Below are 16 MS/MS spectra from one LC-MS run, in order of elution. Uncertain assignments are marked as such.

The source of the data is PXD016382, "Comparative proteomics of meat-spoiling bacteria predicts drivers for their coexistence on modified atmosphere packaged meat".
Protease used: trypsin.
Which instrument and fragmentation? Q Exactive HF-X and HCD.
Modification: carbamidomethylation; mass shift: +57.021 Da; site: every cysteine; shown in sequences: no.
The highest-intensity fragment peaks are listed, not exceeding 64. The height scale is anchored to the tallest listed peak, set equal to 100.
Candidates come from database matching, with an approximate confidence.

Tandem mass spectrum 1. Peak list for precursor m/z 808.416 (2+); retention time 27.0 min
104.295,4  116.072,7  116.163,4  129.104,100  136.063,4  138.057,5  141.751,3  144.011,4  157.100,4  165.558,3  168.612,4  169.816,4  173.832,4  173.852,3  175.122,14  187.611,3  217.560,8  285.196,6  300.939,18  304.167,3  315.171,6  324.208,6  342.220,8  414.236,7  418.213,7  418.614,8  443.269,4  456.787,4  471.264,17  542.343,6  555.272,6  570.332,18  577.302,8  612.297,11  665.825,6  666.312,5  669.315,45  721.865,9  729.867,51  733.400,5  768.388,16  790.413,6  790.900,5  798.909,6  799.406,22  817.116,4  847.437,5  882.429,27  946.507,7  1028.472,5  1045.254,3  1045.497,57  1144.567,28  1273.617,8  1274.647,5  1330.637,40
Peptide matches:
* GVKGEVYNVGGHNER via the M+1 peak (prob. 99%)
Calculated monoisotopic mass: 1613.7910 Da
Source protein: dTDP-glucose 4,6-dehydratase (rfbB, A0A4R9CNZ2)
Position in protein: 233-247
Neutral mass: 1614.817 Da (M+1 peak)
Ion assignments:
175.122  y1
304.167  y2
418.213  y3
555.272  y4
612.297  y5
669.315  y6
768.388  y7
882.429  y8
1045.497  y9
1144.567  y10
1273.617  y11
1330.637  y12
665.825  y12++
729.867  y13++
157.100  b2
285.196  b3
342.220  b4
471.264  b5
570.332  b6
733.400  b7
847.437  b8
946.507  b9
1028.472  y9-NH3
324.208  b4-H2O
129.104  a2
443.269  a5
798.909  precursor-H2O++
799.406  precursor-NH3++
315.171  KGE internal

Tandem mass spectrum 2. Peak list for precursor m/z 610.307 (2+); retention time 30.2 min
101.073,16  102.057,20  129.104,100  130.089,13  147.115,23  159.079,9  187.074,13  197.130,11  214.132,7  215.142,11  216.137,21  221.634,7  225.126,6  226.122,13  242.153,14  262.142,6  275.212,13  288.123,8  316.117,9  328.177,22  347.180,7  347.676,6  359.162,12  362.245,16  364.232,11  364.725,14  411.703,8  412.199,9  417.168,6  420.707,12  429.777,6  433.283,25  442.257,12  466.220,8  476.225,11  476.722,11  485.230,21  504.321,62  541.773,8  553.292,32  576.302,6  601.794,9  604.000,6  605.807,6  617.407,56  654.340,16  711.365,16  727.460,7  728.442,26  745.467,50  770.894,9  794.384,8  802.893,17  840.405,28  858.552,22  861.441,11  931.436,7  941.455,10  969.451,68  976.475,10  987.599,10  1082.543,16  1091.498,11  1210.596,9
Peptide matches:
* KDN[Deamidated]GIDLSNDK (prob. 85%)
* something unlisted (prob. 15%)
Calculated monoisotopic mass: 1218.5728 Da
Source protein: Chaperone protein DnaK (dnaK, A0A7Z8G4H6)
Position in protein: 217-227
Neutral mass: 1218.599 Da
Ion assignments:
147.115  y1
262.142  y2
576.302  y5
861.441  y8
976.475  y9
1091.498  y10
359.162  b3
129.104  y1-H2O
130.089  y1-NH3
226.122  b2-H2O
216.137  a2
601.794  precursor-NH3++

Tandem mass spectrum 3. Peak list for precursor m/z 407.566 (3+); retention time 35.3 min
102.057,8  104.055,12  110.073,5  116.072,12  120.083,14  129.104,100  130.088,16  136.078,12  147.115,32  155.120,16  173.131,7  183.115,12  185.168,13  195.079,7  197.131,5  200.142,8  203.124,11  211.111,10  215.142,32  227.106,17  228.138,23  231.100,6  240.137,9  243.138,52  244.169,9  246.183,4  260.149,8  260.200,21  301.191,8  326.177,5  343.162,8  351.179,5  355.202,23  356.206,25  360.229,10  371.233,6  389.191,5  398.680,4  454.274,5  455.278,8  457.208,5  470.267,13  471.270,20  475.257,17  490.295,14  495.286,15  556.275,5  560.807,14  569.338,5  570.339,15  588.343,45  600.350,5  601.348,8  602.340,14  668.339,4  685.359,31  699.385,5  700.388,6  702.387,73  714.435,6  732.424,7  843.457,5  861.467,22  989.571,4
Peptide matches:
* VMKEELTEIK via the M+1 peak (prob. 99%)
Calculated monoisotopic mass: 1218.6530 Da
Source protein: DNA topoisomerase 4 subunit A (parC, A0AAW8RC34)
Position in protein: 465-474
Neutral mass: 1219.676 Da (M+1 peak)
Ion assignments:
147.115  y1
260.200  y2
490.295  y4
732.424  y6
861.467  y7
989.571  y8
495.286  y8++
560.807  y9++
129.104  y1-H2O
130.088  y1-NH3
371.233  y3-H2O
843.457  y7-H2O
203.124  a2
102.057  imm. E
104.055  imm. M

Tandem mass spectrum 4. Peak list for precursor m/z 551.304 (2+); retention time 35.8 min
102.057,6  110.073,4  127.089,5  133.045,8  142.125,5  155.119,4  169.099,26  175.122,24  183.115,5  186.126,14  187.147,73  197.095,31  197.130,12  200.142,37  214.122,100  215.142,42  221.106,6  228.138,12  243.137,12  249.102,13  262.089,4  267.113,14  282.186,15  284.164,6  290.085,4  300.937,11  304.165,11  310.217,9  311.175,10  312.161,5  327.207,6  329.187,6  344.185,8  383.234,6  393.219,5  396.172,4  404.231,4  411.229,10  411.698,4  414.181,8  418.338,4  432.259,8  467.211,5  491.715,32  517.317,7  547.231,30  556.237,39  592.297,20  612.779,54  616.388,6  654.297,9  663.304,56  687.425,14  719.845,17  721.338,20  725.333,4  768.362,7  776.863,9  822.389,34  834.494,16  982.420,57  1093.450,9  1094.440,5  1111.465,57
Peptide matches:
* EHFAVIGTAR via the M+1 peak (prob. 90%)
Calculated monoisotopic mass: 1099.5774 Da
Source protein: Glucose-6-phosphate 1-dehydrogenase (zwf, A0AAW8R9P3)
Position in protein: 38-47
Neutral mass: 1100.593 Da (M+1 peak)
Ion assignments:
175.122  y1
404.231  y4
517.317  y5
616.388  y6
687.425  y7
834.494  y8
267.113  b2
414.181  b3
249.102  b2-H2O
396.172  b3-H2O
467.211  b4-H2O
102.057  a1
110.073  imm. H

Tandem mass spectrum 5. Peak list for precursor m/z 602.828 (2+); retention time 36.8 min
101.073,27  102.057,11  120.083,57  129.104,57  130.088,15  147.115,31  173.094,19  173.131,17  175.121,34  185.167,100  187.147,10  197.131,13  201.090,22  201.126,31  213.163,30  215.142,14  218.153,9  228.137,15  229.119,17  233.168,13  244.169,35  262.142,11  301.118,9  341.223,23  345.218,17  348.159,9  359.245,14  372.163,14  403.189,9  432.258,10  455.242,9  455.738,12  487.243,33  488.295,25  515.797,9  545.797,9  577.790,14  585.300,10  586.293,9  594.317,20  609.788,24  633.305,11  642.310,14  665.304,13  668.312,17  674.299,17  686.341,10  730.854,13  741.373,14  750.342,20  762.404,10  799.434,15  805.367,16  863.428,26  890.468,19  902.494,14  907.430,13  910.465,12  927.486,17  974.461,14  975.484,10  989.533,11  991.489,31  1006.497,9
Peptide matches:
* LVQLM[Oxidation]EETPK via the M+1 peak (prob. 99%)
Calculated monoisotopic mass: 1202.6217 Da
Source protein: Glycosyl transferase family 2 (CKN69_00200, A0A2R7ZX93)
Position in protein: 102-111
Neutral mass: 1203.641 Da (M+1 peak)
Ion assignments:
147.115  y1
244.169  y2
345.218  y3
750.342  y6
863.428  y7
991.489  y8
213.163  b2
341.223  b3
129.104  y1-H2O
130.088  y1-NH3
585.300  y5-H2O
686.341  y6-CH4SO
799.434  y7-CH4SO
927.486  y8-CH4SO
974.461  y8-NH3
487.243  y8-H2O++
185.167  a2
101.073  imm. Q
102.057  imm. E

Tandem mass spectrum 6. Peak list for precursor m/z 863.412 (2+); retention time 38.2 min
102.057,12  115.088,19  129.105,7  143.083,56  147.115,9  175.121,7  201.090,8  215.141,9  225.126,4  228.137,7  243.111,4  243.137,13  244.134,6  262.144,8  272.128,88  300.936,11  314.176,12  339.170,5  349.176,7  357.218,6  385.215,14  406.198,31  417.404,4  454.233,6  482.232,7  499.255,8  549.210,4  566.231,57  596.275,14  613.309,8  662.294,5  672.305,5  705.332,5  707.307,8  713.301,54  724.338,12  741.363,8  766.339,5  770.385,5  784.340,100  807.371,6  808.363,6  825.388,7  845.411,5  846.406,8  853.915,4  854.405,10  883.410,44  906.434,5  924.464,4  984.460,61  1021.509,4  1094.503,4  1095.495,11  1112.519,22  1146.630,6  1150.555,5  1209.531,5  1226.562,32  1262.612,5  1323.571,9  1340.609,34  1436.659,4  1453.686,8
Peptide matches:
* AAELNNQTVAFCGSDK via the M+1 peak (prob. 99%)
Calculated monoisotopic mass: 1723.7835 Da
Neutral mass: 1724.809 Da (M+1 peak)
Ion assignments:
147.115  y1
262.144  y2
349.176  y3
406.198  y4
566.231  y5
713.301  y6
784.340  y7
883.410  y8
984.460  y9
1112.519  y10
1226.562  y11
1340.609  y12
1453.686  y13
143.083  b2
272.128  b3
385.215  b4
499.255  b5
741.363  b7
129.105  y1-H2O
549.210  y5-NH3
1094.503  y10-H2O
1095.495  y10-NH3
1209.531  y11-NH3
1323.571  y12-NH3
662.294  y12-NH3++
1436.659  y13-NH3
482.232  b5-NH3
596.275  b6-NH3
724.338  b7-NH3
825.388  b8-NH3
115.088  a2
244.134  a3
357.218  a4
201.090  AE internal
215.141  EL-CO internal
225.126  EL-H2O internal
228.137  LN internal
243.111  NQ internal
243.137  EL internal
314.176  AEL internal
102.057  imm. E

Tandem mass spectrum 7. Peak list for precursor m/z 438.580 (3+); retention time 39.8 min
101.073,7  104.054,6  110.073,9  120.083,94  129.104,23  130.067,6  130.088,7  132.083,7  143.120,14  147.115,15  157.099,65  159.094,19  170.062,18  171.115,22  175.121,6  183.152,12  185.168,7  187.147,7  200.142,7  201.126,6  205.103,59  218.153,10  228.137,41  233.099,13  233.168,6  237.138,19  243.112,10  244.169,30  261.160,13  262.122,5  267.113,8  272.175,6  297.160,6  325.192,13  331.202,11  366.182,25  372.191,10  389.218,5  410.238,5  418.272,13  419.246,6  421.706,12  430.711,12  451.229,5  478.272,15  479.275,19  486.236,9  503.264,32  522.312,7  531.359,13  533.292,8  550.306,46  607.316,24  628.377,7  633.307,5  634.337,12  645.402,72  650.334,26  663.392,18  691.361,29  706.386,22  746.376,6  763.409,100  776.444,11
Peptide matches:
* VHEIALFNQNK via the M+1 peak (prob. 99%)
Calculated monoisotopic mass: 1311.6935 Da
Neutral mass: 1312.718 Da (M+1 peak)
Ion assignments:
147.115  y1
261.160  y2
389.218  y3
503.264  y4
650.334  y5
237.138  b2
366.182  b3
550.306  b5
663.392  b6
129.104  y1-H2O
130.088  y1-NH3
372.191  y3-NH3
486.236  y4-NH3
633.307  y5-NH3
522.312  a5
101.073  imm. Q
110.073  imm. H
120.083  imm. F

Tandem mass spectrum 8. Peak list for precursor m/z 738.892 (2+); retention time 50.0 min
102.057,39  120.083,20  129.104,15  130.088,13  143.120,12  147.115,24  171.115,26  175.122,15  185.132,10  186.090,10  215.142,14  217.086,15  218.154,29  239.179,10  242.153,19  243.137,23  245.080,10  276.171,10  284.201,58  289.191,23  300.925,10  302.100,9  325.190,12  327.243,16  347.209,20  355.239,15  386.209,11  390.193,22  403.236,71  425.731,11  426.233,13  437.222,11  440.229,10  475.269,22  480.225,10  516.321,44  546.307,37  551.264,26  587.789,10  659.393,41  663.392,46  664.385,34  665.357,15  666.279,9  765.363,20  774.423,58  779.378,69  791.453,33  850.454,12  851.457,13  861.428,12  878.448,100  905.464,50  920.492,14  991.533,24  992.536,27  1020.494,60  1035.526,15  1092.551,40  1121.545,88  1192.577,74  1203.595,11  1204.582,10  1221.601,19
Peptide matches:
* LGIATDMDLAQATR via the M+1 peak (prob. 99%)
Calculated monoisotopic mass: 1474.7450 Da
Neutral mass: 1475.769 Da (M+1 peak)
Ion assignments:
175.122  y1
276.171  y2
347.209  y3
475.269  y4
546.307  y5
659.393  y6
774.423  y7
905.464  y8
1020.494  y9
1121.545  y10
1192.577  y11
171.115  b2
284.201  b3
355.239  b4
587.789  y11-H2O++
143.120  a2
327.243  a4
242.153  GIA internal

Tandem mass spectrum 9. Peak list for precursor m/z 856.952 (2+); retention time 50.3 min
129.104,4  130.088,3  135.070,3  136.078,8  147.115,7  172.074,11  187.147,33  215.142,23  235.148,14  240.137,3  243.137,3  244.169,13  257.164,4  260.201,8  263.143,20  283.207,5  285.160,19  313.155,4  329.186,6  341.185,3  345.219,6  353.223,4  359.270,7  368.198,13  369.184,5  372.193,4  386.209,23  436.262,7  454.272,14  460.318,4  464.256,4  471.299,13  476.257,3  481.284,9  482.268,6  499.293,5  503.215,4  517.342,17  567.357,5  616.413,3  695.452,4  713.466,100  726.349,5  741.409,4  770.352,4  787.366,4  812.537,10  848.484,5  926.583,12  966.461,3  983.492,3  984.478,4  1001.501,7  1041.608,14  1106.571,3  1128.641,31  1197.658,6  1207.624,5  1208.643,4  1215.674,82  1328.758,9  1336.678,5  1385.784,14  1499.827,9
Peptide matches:
* VYIETNQQFLMTPK via the M+1 peak (prob. 90%)
Calculated monoisotopic mass: 1710.8651 Da
Source protein: asparagine synthase (glutamine-hydrolyzing) (asnB, A0AAW8RFJ6)
Position in protein: 612-625
Neutral mass: 1711.889 Da (M+1 peak)
Ion assignments:
147.115  y1
244.169  y2
345.219  y3
476.257  y4
1106.571  y9
1207.624  y10
1336.678  y11
263.143  b2
129.104  y1-H2O
130.088  y1-NH3
235.148  a2
136.078  imm. Y

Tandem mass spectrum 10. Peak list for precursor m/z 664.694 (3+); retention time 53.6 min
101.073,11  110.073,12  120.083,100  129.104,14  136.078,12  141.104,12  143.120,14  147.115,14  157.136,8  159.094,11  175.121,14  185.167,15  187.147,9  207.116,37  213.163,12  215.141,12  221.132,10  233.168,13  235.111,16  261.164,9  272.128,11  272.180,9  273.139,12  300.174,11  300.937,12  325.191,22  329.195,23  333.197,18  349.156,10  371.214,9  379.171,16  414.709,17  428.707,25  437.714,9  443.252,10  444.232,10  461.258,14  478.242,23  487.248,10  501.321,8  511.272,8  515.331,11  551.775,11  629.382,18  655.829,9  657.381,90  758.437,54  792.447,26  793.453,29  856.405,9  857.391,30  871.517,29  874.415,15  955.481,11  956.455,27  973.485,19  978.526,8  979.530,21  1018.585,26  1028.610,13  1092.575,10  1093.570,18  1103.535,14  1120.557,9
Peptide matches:
* QTYSHTGVVFLTPVQWK via the M+1 peak (prob. 90%)
Calculated monoisotopic mass: 1990.0312 Da
Source protein: Putative hemin transport system permease protein HrtB (CKN69_07860, A0A7Z8CY72)
Position in protein: 170-186
Neutral mass: 1991.060 Da (M+1 peak)
Ion assignments:
147.115  y1
333.197  y2
461.258  y3
657.381  y5
329.195  y5++
758.437  y6
871.517  y7
1018.585  y8
874.415  b8
437.714  b8++
973.485  b9
487.248  b9++
1120.557  b10
129.104  y1-H2O
444.232  y3-NH3
379.171  b7-H2O++
856.405  b8-H2O
857.391  b8-NH3
428.707  b8-H2O++
955.481  b9-H2O
956.455  b9-NH3
478.242  b9-H2O++
1103.535  b10-NH3
551.775  b10-H2O++
101.073  a1
187.147  LT-CO internal
215.141  LT internal
233.168  FL-CO internal
261.164  FL internal
325.191  PVQ internal
511.272  PVQW internal
110.073  imm. H
120.083  imm. F
136.078  imm. Y
159.094  imm. W

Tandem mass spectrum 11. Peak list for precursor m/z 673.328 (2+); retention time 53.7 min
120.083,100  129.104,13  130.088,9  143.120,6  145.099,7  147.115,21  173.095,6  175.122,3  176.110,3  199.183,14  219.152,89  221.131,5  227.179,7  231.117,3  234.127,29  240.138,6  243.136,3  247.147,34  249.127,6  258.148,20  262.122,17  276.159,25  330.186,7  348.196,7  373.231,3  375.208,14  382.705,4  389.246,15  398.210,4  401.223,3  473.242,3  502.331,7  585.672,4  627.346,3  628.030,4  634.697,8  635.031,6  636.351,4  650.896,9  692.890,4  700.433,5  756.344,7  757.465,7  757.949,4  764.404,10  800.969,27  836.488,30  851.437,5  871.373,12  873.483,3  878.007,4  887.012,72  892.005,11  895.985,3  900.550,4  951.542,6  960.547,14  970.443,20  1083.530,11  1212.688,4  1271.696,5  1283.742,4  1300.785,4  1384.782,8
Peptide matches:
* NFIVDSEMFSR via the M+1 peak (prob. 80%)
* something unlisted (prob. 20%)
Neutral mass: 1344.641 Da (M+1 peak)
Ion assignments:
175.122  y1
756.344  y6
871.373  y7
970.443  y8
1083.530  y9
262.122  b2
375.208  b3
234.127  a2
120.083  imm. F

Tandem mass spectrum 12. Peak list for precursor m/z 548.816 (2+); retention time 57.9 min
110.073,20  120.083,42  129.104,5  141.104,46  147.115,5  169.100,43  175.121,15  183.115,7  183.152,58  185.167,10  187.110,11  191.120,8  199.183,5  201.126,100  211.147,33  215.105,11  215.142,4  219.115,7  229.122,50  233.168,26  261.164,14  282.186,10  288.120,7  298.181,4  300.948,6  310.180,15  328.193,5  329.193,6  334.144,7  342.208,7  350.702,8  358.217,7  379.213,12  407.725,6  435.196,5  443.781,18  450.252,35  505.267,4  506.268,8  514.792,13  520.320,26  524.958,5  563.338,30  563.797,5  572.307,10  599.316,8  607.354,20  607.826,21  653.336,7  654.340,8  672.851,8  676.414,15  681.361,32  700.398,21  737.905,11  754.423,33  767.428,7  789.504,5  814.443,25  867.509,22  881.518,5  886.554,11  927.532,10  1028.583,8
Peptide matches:
* DLLFSPLYK via the M+1 peak (prob. 99%)
Calculated monoisotopic mass: 1094.6012 Da
Neutral mass: 1095.617 Da (M+1 peak)
Ion assignments:
147.115  y1
310.180  y2
520.320  y4
607.354  y5
754.423  y6
867.509  y7
229.122  b2
342.208  b3
129.104  y1-H2O
201.126  a2
298.181  SPL internal
120.083  imm. F

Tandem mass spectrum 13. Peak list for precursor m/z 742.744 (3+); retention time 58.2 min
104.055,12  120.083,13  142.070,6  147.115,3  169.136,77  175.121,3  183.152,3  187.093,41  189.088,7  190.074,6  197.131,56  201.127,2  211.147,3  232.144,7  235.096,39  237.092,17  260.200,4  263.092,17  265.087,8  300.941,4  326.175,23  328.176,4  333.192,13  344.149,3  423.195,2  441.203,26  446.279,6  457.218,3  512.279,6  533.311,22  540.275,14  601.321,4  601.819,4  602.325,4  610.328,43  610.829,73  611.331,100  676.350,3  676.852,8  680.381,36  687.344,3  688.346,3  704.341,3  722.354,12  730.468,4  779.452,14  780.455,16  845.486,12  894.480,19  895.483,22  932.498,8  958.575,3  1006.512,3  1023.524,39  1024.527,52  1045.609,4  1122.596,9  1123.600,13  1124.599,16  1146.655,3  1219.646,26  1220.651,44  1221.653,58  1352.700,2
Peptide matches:
* EAVEHGVPLFTSLDTANAILK via the M+1 peak (prob. 85%)
* something unlisted (prob. 15%)
Calculated monoisotopic mass: 2224.1739 Da
Source protein: Carbamoyl phosphate synthase large chain (carB, A0A7Z8G4P0)
Position in protein: 1028-1048
Neutral mass: 2225.210 Da (M+1 peak)
Ion assignments:
147.115  y1
260.200  y2
730.468  y7
845.486  y8
958.575  y9
1045.609  y10
1146.655  y11
722.354  b7
932.498  b9
704.341  b7-H2O
120.083  imm. F

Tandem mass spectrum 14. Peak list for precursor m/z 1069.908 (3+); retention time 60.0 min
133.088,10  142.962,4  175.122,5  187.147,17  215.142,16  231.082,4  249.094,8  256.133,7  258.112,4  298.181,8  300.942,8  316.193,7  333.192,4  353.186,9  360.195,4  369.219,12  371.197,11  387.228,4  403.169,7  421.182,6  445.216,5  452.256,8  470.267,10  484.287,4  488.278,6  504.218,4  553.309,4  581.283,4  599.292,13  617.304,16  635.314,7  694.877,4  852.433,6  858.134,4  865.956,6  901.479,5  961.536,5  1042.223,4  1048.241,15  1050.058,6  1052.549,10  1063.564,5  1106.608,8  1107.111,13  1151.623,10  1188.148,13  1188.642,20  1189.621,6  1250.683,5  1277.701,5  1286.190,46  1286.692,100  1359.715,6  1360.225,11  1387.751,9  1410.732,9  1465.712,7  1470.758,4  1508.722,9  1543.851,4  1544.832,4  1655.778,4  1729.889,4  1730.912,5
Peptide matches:
* TLTATM[Oxidation]PVYLNALAGEGVHVVTVNEYLASR via the M+2 peak (prob. 98%)
Calculated monoisotopic mass: 3204.6489 Da
Neutral mass: 3206.702 Da (M+2 peak)
Ion assignments:
175.122  y1
333.192  y3
852.433  y7
1052.549  y9
1151.623  y10
1250.683  y11
1387.751  y12
1543.851  y14
1729.889  y16
1050.058  y20++
1106.608  y21++
1188.148  y22++
1286.190  y24++
1359.715  y25++
215.142  b2
316.193  b3
387.228  b4
488.278  b5
635.314  b6
1277.701  y24-NH3++
298.181  b3-H2O
369.219  b4-H2O
470.267  b5-H2O
617.304  b6-H2O
187.147  a2
1063.564  precursor-NH3+++
258.112  AGE internal
360.195  PVY internal
371.197  LAGE internal
421.182  TATM[Oxidation] internal
445.216  TM[Oxidation]PV internal
1107.111  y21++ isotope
1188.642  y22++ isotope
1286.692  y24++ isotope
1360.225  y25++ isotope

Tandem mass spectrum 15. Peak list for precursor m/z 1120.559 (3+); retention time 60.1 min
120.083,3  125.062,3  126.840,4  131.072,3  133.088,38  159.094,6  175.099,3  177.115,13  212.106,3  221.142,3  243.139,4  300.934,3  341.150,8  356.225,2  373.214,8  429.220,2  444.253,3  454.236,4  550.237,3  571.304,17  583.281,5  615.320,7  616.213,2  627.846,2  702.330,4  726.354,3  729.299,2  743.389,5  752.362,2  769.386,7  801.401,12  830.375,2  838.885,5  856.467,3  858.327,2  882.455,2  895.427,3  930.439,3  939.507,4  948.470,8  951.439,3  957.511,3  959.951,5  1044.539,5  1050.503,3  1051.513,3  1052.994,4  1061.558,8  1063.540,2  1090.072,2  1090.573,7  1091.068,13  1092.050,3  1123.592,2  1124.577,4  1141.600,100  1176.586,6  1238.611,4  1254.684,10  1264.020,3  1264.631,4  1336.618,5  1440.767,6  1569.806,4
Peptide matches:
* TQHSTFVFIDCPNELEWIPSTIQGNAPEK via the M+1 peak (prob. 99%)
Calculated monoisotopic mass: 3357.5976 Da
Source protein: Single-stranded-DNA-specific exonuclease RecJ (recJ, A0A7Z8CYG0)
Position in protein: 624-652
Neutral mass: 3358.655 Da (M+1 peak)
Ion assignments:
373.214  y3
444.253  y4
615.320  y6
856.467  y8
957.511  y9
1044.539  y10
1141.600  y11
571.304  y11++
1254.684  y12
627.846  y12++
1440.767  y13
1569.806  y14
1092.050  y19++
702.330  b6
801.401  b7
948.470  b8
1061.558  b9
1176.586  b10
1336.618  b11
838.885  b14++
895.427  b15++
959.951  b16++
1052.994  b17++
726.354  y7-NH3
939.507  y9-H2O
1123.592  y11-H2O
1124.577  y11-NH3
212.106  b2-H2O
830.375  b14-NH3++
951.439  b16-NH3++
243.139  EL internal
341.150  PNE internal
429.220  LEW internal
454.236  PNEL internal
583.281  PNELE internal
120.083  imm. F
159.094  imm. W

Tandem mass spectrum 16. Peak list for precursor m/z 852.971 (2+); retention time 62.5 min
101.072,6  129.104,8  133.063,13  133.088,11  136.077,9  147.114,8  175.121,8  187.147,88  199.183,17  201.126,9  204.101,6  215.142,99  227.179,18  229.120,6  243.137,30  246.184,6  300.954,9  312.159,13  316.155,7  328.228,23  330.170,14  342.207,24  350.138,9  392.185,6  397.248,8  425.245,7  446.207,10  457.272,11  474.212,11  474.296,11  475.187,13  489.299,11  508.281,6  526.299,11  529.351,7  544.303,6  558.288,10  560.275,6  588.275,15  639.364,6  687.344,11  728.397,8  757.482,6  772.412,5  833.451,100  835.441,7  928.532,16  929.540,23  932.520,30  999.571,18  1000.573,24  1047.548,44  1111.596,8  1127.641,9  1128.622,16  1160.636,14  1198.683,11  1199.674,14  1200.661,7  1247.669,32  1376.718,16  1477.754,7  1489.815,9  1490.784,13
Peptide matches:
* TILESIDVPFDDIVK via the M+1 peak (prob. 99%)
Calculated monoisotopic mass: 1702.9029 Da
Source protein: Reactive intermediate/imine deaminase (CKN69_06520, A0A7Z8D192)
Position in protein: 202-216
Neutral mass: 1703.927 Da (M+1 peak)
Ion assignments:
147.114  y1
246.184  y2
474.296  y4
833.451  y7
932.520  y8
1047.548  y9
1160.636  y10
1247.669  y11
1376.718  y12
215.142  b2
328.228  b3
457.272  b4
544.303  b5
772.412  b7
129.104  y1-H2O
526.299  b5-H2O
187.147  a2
199.183  IL-CO internal
201.126  SI internal
227.179  IL internal
229.120  ID internal
243.137  LE internal
312.159  DVP internal
316.155  SID internal
330.170  LES internal
425.245  IDVP internal
475.187  PFDD internal
588.275  PFDDI internal
687.344  PFDDIV internal